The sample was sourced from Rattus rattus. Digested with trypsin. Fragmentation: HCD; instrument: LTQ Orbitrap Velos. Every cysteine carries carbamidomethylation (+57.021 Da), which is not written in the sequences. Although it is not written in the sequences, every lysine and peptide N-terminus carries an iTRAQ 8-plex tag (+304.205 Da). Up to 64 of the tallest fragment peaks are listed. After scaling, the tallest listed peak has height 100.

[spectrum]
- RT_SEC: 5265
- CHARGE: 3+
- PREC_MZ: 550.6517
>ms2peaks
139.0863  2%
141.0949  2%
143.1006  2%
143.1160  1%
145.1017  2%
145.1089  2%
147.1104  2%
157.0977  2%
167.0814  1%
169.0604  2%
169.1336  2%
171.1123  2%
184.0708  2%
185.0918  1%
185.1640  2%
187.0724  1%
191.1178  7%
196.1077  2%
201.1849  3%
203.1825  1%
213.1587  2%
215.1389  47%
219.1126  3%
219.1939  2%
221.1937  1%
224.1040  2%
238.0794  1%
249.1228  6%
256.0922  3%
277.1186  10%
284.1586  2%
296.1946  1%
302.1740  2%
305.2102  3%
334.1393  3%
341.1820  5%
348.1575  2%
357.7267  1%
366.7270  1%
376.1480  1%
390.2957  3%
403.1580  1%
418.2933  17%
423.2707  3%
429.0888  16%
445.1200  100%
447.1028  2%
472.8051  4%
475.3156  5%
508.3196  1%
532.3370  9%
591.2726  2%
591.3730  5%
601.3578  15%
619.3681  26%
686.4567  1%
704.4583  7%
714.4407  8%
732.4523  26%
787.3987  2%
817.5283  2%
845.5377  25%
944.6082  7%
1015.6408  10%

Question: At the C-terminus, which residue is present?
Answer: Valine (V).

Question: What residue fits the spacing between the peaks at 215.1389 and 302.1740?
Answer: The peaks are 87.0351 apart, matching serine (S) with residue mass 87.0320.

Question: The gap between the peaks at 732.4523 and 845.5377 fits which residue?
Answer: The match is leucine or isoleucine (L/I): gap 113.0854, residue mass 113.0841.

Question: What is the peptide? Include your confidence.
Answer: LGGSLIVAFEGSPV (confidence 0.99)

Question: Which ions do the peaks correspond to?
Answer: 143.1160 is int. VA-CO, 157.0977 is int. SP-CO, 167.0814 is int. SP-H2O, 169.0604 is int. EG-H2O, 171.1123 is int. VA, 185.0918 is int. SP, 185.1640 is int. IV-CO, 187.0724 is int. EG, 191.1178 is int. AF-CO, 213.1587 is int. IV, 215.1389 is y2, 219.1126 is int. AF, 249.1228 is int. FE-CO, 277.1186 is int. FE, 284.1586 is y3-H2O, 302.1740 is y3, 305.2102 is tag ion, 334.1393 is int. FEG, 341.1820 is y4-H2O, 348.1575 is int. AFE, 390.2957 is a1, 418.2933 is b1, 475.3156 is b2, 532.3370 is b3, 591.3730 is a4, 601.3578 is b4-H2O, 619.3681 is b4, 704.4583 is a5, 714.4407 is b5-H2O, 732.4523 is b5, 787.3987 is y8-H2O, 845.5377 is b6, 944.6082 is b7, 1015.6408 is b8

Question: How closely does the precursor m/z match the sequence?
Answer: Error -0.6 ppm vs. calculated m/z 550.6520.